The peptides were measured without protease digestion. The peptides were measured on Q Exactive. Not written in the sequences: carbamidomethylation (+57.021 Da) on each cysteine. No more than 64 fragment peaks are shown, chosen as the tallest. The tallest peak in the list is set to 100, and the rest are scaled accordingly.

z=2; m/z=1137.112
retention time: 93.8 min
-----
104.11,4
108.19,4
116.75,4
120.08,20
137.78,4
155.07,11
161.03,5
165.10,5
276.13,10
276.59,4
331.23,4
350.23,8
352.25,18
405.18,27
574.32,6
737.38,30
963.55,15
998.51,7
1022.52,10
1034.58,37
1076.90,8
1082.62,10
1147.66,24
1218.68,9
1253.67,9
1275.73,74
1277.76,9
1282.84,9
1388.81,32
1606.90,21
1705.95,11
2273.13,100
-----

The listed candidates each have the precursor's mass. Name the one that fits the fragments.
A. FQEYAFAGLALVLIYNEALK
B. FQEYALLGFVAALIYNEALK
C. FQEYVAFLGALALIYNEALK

FQEYVAFLGALALIYNEALK (C).

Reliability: 99%
Peak identities:
120.08  imm F
276.13  b2
331.23  y3
405.18  b3
574.32  y5
737.38  y6
963.55  y8
998.51  b8
1034.58  y9
1147.66  y10
1275.73  y12
1388.81  y13
1606.90  y15